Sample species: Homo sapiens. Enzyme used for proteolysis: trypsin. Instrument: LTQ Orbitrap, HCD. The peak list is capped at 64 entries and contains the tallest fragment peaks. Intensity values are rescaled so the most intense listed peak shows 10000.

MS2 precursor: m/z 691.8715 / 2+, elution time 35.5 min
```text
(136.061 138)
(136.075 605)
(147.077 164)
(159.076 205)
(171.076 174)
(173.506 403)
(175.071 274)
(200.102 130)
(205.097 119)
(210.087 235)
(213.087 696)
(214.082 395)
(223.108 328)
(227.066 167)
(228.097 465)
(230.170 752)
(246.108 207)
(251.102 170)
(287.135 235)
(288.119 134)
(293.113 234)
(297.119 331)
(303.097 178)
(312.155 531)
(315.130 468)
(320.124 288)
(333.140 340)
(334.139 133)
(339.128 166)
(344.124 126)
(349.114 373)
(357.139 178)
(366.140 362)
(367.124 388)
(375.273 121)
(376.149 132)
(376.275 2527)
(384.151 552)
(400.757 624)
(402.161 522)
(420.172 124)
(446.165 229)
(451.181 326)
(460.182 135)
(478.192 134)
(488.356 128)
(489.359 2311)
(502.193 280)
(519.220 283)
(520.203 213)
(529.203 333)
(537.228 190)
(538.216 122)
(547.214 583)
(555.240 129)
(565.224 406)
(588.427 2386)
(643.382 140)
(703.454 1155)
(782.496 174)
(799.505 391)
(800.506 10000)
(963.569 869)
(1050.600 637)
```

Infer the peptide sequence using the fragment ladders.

Precursor m/z 691.8715, charge 2+, neutral mass 1381.728 Da.

Start at 19.018 (water plus a proton) and follow the y series from the C-terminus:
y1 376.275: +357.257 = K(+229.16)
y2 489.359: +113.084 = L/I
y3 588.427: +99.068 = V
y4 703.454: +115.027 = D
y5 800.506: +97.052 = P
y6 963.569: +163.063 = Y
y7 1050.600: +87.031 = S
MH+ minus the last y ion: 332.14 = unidentified residues

b series | from N-terminus | start H+ (1.007):
b2 175.071: +174.064 = possibly S + S
b4 333.140: +158.069 = a mass that would fit A + S, or G + T
b5 420.172: +87.032 = S

Together the steps give <174.064><158.069>SYPDVLK[TMT6plex], with each open stretch written as its mass. Any L could be I.

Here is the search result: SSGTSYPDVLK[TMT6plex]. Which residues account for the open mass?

174.064 Da is SS, whose residues add up to 174.064.
158.069 Da is GT, whose residues add up to 158.069.
Calculated mass 1381.729 Da; observed 1381.728 Da.

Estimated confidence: confident
Interpreted peaks: 376.275: y1 +K[TMT6plex], 489.359: y2 +L, 588.427: y3 +V, 703.454: y4 +D, 800.506: y5 +P, 400.757: y5^2+, 963.569: y6 +Y, 1050.600: y7 +S, 175.071: b2 +SS, 333.140: b4 +GT, 420.172: b5 +S, 782.496: y5-H2O, 214.082: b3-H2O, 315.130: b4-H2O, 402.161: b5-H2O, 565.224: b6-H2O, 147.077: a2, 159.076: internal GT, 213.087: internal PD, 223.108: internal SY-CO, 228.097: internal SGT-H2O, 246.108: internal SGT, 251.102: internal SY, 312.155: internal PDV, 376.149: internal YPD, 136.075: Imm-Y, 230.170: cleaved tag